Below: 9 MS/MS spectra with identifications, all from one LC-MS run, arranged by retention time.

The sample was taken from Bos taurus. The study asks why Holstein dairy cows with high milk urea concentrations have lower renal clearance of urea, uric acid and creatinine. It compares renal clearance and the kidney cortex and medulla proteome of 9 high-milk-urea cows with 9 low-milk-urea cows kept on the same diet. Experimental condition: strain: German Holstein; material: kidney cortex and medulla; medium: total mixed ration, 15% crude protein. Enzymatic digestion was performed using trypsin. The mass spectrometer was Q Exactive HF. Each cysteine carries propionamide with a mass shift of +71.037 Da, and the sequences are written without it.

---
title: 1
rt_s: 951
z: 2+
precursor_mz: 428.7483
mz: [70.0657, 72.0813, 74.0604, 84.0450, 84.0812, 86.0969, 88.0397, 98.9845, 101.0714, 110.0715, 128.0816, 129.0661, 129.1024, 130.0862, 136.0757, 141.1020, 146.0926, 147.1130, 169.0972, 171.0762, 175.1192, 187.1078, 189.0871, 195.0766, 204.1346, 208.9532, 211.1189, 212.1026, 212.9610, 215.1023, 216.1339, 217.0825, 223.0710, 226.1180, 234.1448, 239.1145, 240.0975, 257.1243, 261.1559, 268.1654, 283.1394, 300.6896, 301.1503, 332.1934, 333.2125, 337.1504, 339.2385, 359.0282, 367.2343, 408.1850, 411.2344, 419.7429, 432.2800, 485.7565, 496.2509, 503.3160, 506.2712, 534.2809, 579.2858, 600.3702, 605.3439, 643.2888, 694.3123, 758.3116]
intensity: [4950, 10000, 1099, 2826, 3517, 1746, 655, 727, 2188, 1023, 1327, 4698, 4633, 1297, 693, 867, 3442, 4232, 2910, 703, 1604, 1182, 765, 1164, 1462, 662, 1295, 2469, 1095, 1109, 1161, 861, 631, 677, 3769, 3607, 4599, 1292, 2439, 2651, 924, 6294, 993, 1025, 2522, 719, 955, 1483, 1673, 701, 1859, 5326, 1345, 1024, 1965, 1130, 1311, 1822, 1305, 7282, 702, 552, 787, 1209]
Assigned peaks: 72.0813: immonium V; 600.3702: y6; 300.6896: y6++; 419.7429: precursor-H2O++; 70.0657: immonium P; 129.1024: y1-H2O; 240.0975: b2-NH3; 147.1130: y1; 234.1448: y2; 239.1145: b2-H2O; 84.0812: immonium K-NH3; 169.0972: internal PA; 84.0450: immonium Q-NH3; 268.1654: internal PAV; 333.2125: y3; 101.0714: a1; 367.2343: internal PAVV; 432.2800: y4; 506.2712: b5-H2O; 130.0862: y1-NH3; 257.1243: b2; 187.1078: internal VS; 216.1339: y2-H2O; 503.3160: y5; 141.1020: internal PA-CO; 337.1504: b3-NH3; 605.3439: b6-H2O; 408.1850: b4-NH3; 226.1180: internal QP
Leading candidate: QQPAVVSK
Confidence: almost certain

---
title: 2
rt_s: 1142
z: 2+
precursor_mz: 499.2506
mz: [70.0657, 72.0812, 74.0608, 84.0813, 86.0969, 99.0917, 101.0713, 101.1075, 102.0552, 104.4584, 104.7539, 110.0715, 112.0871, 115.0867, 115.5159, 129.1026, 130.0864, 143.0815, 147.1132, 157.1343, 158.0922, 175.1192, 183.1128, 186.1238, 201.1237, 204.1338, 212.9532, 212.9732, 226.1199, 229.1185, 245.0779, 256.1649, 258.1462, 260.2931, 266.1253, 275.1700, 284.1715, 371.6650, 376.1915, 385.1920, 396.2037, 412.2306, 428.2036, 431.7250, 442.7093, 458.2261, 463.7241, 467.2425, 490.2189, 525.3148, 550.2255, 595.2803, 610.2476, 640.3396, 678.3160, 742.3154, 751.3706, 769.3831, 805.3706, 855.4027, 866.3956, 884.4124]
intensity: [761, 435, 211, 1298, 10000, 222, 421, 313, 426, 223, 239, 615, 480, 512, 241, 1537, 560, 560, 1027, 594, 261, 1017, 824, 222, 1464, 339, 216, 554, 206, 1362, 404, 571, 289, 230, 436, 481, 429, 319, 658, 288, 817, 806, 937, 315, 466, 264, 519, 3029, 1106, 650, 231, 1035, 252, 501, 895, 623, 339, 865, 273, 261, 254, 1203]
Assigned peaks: 86.0969: immonium L/I; 129.1026: y1-H2O; 201.1237: a2; 229.1185: b2; 84.0813: immonium K-NH3; 884.4124: y7; 147.1132: y1; 769.3831: y6; 412.2306: y3; 376.1915: y6-H2O++; 525.3148: y4; 110.0715: immonium H; 130.0864: y1-NH3; 640.3396: y5; 275.1700: y2; 442.7093: y7++; 266.1253: internal HQ; 102.0552: immonium E; 101.0713: immonium Q; 245.0779: internal DE; 751.3706: y6-H2O; 101.1075: immonium K; 258.1462: y2-NH3; 385.1920: y6++; 866.3956: y7-H2O
Leading candidate: LDEDLHQK
Confidence: almost certain

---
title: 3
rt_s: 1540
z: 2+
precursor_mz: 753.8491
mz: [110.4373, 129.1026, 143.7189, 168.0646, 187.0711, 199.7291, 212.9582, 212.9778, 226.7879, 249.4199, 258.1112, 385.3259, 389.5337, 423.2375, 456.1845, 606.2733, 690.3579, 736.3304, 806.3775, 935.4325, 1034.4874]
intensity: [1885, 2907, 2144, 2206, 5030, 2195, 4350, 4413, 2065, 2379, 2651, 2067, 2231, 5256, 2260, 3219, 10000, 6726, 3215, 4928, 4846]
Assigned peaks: 187.0711: b2; 935.4325: y8; 1034.4874: y9; 606.2733: y5; 806.3775: y7; 129.1026: y1-H2O; 258.1112: b3
Leading candidate: GEASQVETVSEENK
Confidence: highly likely

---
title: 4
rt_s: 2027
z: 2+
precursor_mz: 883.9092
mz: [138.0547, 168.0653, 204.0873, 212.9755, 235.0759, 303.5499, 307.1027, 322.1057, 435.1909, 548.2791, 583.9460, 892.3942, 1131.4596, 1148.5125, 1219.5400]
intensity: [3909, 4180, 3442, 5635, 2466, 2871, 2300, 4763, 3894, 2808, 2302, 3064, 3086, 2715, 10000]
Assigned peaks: 1219.5400: y11; 322.1057: b3; 435.1909: b4; 1131.4596: y10-NH3; 892.3942: y8; 548.2791: b5; 1148.5125: y10; 235.0759: internal SM[Oxidation]
Leading candidate: SSM[Oxidation]LIAQQTDTSDPEK
Confidence: highly likely

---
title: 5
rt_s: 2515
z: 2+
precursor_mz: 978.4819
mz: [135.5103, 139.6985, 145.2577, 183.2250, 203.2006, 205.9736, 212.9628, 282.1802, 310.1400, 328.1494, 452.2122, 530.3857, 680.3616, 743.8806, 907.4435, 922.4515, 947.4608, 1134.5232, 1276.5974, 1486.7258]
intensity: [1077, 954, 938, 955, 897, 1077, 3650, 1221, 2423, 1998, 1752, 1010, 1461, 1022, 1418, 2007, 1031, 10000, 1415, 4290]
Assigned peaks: 1134.5232: y12; 1486.7258: y16; 310.1400: internal PTE-H2O; 922.4515: y10; 328.1494: internal PTE; 452.2122: b5-H2O; 680.3616: b7; 907.4435: y19++; 1276.5974: y14; 282.1802: internal PLA; 743.8806: y16++
Leading candidate: AAPTEPLAAPDSTTAAGEASK
Confidence: highly likely

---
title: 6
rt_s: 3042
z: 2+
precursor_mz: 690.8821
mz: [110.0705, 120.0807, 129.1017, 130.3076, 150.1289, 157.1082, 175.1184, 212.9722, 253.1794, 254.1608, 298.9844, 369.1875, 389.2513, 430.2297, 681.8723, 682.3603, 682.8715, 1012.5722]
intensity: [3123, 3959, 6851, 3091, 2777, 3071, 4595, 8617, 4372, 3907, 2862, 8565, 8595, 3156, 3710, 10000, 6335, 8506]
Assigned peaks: 389.2513: y3; 369.1875: b3; 1012.5722: y10; 175.1184: y1; 254.1608: b2; 681.8723: precursor-H2O++; 157.1082: y1-H2O
Leading candidate: RPDAGPVLADTLR
Confidence: highly likely

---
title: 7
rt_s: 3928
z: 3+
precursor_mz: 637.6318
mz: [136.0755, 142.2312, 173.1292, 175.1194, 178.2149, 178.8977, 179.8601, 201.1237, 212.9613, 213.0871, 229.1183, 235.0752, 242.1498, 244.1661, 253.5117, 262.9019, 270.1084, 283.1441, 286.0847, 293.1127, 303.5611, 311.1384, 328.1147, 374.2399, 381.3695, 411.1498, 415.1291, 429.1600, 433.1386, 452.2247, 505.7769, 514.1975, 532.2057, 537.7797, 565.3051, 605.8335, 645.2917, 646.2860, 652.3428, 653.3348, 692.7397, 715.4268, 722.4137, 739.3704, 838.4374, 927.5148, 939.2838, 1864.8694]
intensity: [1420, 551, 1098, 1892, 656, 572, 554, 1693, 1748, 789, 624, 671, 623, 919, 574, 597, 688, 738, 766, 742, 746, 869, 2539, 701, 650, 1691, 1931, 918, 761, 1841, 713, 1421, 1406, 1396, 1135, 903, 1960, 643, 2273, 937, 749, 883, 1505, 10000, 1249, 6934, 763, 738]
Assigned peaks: 739.3704: y6; 328.1147: internal PDD; 652.3428: y5; 645.2917: b5; 415.1291: b3-H2O; 175.1194: y1; 452.2247: y3; 201.1237: internal TV; 514.1975: b4-H2O; 136.0755: immonium Y; 532.2057: b4; 838.4374: y7; 565.3051: y4; 173.1292: internal TV-CO; 429.1600: internal PDDT; 213.0871: internal PD; 286.0847: b2-H2O; 433.1386: b3; 229.1183: internal EV
Leading candidate: ECEVLPDDTVSSLYNR
Confidence: almost certain

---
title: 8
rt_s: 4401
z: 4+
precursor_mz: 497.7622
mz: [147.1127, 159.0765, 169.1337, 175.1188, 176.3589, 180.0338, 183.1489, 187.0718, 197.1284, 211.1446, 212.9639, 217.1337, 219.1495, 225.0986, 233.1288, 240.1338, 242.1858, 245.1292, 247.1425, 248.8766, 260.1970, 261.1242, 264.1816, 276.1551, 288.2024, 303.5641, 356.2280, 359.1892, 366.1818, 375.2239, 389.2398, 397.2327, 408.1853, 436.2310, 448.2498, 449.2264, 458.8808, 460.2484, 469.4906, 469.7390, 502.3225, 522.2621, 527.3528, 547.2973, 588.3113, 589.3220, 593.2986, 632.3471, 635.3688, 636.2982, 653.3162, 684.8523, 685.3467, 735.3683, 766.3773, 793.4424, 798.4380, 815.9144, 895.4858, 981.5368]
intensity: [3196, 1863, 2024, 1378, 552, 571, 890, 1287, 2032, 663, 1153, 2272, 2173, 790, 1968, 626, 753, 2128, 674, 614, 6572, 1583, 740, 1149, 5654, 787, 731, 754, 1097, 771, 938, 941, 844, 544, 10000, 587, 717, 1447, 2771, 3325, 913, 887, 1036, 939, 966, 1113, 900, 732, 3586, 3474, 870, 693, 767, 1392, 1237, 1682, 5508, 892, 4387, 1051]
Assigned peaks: 469.7390: y16++++ M+1; 147.1127: y1; 469.4906: y16++++; 766.3773: y13++; 276.1551: y2; 981.5368: y9; 397.2327: y7++; 389.2398: y3; 502.3225: y4; 593.2986: y15+++; 815.9144: y14++; 183.1489: a2; 684.8523: y12++; 211.1446: b2
Leading candidate: IPFVYSHYTSPGHIIEK
Confidence: highly likely
Further peaks fit a co-eluting peptide: VPYFIDLK/2 at m/z 497.79, with 197.1284: b2; 260.1970: y2; 375.2239: y3; 735.3683: b6; 798.4380: y6; 895.4858: y7

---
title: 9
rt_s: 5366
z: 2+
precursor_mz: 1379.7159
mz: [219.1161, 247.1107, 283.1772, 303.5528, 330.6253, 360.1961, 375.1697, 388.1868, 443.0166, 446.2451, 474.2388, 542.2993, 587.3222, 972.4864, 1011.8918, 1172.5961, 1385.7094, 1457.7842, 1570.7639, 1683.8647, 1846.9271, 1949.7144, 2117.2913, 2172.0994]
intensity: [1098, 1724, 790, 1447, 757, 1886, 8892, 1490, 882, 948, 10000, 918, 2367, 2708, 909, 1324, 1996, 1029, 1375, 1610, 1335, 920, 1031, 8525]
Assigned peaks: 474.2388: b4; 375.1697: b3; 2172.0994: y19; 972.4864: y7; 587.3222: b5; 1385.7094: y12; 360.1961: internal IM[Oxidation]V; 247.1107: internal M[Oxidation]V; 1683.8647: y15; 1846.9271: y16; 1172.5961: y9; 219.1161: internal M[Oxidation]V-CO; 446.2451: a4
Leading candidate: NIM[Oxidation]VIPDLYLNAGGVTVSYFEWLK
Confidence: highly likely